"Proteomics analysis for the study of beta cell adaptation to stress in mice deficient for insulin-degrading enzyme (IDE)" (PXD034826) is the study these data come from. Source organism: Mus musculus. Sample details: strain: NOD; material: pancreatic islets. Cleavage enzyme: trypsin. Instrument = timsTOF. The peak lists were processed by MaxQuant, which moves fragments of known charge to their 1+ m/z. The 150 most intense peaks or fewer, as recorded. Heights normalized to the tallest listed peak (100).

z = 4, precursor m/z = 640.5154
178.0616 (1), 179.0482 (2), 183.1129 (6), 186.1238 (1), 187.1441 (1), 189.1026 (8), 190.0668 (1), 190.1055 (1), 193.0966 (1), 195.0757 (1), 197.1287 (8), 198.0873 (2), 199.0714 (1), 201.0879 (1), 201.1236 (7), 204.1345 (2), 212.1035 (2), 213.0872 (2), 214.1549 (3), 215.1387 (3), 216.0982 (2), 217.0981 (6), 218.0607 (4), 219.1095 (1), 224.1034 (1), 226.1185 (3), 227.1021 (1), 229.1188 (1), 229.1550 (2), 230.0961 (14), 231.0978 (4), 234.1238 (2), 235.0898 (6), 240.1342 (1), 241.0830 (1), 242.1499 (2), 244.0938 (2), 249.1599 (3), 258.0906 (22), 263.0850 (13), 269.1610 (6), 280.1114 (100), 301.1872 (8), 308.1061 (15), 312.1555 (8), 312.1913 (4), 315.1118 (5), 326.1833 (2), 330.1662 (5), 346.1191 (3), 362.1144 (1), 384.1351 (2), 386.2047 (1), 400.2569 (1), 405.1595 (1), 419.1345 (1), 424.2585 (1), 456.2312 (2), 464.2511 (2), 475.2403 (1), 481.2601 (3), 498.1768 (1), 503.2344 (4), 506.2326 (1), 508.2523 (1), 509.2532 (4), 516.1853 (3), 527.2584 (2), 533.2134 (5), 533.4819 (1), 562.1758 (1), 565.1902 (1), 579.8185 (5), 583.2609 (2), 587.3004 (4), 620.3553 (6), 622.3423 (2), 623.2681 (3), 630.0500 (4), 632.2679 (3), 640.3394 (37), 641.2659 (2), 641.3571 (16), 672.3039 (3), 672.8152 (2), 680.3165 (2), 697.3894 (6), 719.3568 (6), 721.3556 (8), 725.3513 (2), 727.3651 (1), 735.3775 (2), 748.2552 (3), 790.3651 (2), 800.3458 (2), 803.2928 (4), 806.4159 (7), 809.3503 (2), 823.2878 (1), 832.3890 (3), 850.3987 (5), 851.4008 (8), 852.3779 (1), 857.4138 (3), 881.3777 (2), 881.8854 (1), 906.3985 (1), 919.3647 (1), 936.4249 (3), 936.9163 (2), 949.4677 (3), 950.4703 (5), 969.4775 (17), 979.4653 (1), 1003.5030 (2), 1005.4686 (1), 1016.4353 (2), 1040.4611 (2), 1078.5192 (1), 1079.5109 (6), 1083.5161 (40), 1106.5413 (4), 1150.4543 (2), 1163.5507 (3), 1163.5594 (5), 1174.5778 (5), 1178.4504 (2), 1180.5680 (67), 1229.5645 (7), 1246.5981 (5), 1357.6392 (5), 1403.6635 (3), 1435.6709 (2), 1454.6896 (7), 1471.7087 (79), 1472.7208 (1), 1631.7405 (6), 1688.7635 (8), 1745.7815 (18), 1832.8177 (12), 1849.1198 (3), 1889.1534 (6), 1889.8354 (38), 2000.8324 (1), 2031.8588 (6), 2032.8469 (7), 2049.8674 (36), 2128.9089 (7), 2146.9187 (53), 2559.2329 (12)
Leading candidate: C[Carbamidomethyl]FPC[Carbamidomethyl]GSGGC[Carbamidomethyl]PQM[Carbamidomethyl]GHYADRYPGK, probability 25%
Peaks accounted for:
204.1345  y2
301.1872  y3
464.2511  y4
620.3553  y5
735.3775  y6
806.4159  y7
969.4775  y8
1106.5413  y9
1163.5594  y10
800.3458  y21(3+)
308.1061  b2
405.1595  b3
565.1902  b4
823.2878  b8
186.1238  y2-H2O
748.2552  b7-H2O
280.1114  a2
315.1118  int PC[Carbamidomethyl]G
362.1144  int C[Carbamidomethyl]GSG
506.2326  int YADR
516.1853  int PC[Carbamidomethyl]GSGG